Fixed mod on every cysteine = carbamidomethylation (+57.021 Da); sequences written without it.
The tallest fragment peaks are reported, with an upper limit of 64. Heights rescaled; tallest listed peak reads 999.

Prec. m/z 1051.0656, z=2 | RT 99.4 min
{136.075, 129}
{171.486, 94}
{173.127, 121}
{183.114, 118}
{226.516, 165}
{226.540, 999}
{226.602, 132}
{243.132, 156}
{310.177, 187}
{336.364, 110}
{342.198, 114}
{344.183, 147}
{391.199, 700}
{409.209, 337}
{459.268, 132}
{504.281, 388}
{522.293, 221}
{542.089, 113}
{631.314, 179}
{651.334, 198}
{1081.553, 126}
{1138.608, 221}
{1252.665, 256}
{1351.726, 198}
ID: [Gln->pyro-Glu]-QPVTLEVVNGPFVDTIVYK
Chance of being right: 0.90
Error: +1.1 ppm | Bond coverage: 7 of 18 | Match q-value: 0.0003 | Neutral mass: 2100.117 Da
Peak annotations: immonium Y = 136.075, y2 = 310.177, internal TLE = 344.183, b4-18 = 391.199, b4 = 409.209, b5-18 = 504.281, b5 = 522.293, b6 = 651.334, y10 = 1138.608, y11 = 1252.665, y12 = 1351.726

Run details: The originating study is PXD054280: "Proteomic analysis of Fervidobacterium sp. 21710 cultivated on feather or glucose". Sample conditions: organism: Fervidobacterium sp; strain: DSM 21710; genome: CP126500. Peptides were produced with trypsin as the protease. The mass spectrometer was Orbitrap Exploris 480.